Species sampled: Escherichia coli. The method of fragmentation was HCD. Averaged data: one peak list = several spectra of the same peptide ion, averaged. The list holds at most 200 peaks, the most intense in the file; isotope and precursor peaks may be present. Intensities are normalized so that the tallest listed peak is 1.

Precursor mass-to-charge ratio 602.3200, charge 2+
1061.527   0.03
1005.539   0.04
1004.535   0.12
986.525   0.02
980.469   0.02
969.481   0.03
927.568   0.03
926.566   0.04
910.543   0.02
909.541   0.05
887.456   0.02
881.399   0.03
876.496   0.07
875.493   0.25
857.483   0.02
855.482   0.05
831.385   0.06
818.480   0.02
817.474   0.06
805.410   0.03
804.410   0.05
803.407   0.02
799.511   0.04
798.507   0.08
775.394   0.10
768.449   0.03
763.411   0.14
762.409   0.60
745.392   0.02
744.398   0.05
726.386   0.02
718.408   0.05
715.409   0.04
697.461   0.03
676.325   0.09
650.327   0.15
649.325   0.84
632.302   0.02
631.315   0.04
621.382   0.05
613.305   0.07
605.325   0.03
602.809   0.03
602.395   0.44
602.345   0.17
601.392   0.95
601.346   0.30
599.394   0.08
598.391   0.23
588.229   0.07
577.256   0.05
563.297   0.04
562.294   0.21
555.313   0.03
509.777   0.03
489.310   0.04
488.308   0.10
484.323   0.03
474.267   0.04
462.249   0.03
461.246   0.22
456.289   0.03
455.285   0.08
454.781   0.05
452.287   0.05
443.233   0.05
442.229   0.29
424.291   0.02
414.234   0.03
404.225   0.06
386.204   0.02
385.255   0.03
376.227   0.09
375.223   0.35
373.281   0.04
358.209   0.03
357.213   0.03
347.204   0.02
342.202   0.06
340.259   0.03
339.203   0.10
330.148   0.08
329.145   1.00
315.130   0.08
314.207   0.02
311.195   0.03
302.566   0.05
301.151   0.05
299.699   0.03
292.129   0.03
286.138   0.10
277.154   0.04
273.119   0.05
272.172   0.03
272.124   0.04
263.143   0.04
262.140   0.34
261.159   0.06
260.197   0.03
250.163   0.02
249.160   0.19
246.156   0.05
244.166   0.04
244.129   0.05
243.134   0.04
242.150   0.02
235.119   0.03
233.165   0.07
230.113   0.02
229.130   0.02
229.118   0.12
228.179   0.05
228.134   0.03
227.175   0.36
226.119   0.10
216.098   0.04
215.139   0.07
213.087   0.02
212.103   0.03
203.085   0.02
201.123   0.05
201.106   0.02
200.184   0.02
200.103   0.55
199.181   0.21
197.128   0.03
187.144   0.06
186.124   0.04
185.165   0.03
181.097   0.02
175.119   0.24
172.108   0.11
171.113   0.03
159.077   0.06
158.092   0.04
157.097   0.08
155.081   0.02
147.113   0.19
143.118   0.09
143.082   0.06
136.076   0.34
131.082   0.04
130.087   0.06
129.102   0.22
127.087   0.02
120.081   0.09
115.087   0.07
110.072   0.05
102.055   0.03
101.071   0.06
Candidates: {"[+43.0058]-GVELLSTGGTAR": 0.99}
PTMs: carbamylation on the N-terminus
Molecular formula: C49H86N16O19
Cleavages seen: 10 of 11
Protein: Bifunctional purine biosynthesis protein PurH (purH, P15639)
Peak assignments:
  102.055 immonium E
  131.082 internal TG-CO
  158.092 y1-NH3
  159.077 internal TG
  172.108 a2
  175.119 y1
  199.181 internal LL-CO
  200.103 b2
  200.184 internal LL-CO iso1
  201.106 b2 iso1
  201.123 internal LS
  212.103 internal GTA-H2O
  215.139 internal EL-CO
  216.098 internal TGG
  227.175 internal LL
  228.179 internal LL iso1
  229.118 internal VE
  229.130 y2-NH3
  230.113 internal GTA
  243.134 internal EL
  246.156 y2
  301.151 a3
  314.207 internal LLS
  329.145 b3
  330.148 b3 iso1
  342.202 internal VEL
  347.204 y3
  404.225 y4
  414.234 a4
  442.229 b4
  443.233 b4 iso1
  455.285 internal VELL
  456.289 internal VELL iso1
  461.246 y5
  462.249 y5 iso1
  555.313 b5
  562.294 y6
  563.297 y6 iso1
  631.315 y7-H2O
  632.302 y7-NH3
  649.325 y7
  650.327 y7 iso1
  744.398 y8-H2O
  745.392 y8-H2O iso1
  762.409 y8
  763.411 y8 iso1
  857.483 y9-H2O
  875.493 y9
  876.496 y9 iso1
  986.525 y10-H2O
  1004.535 y10
  1005.539 y10 iso1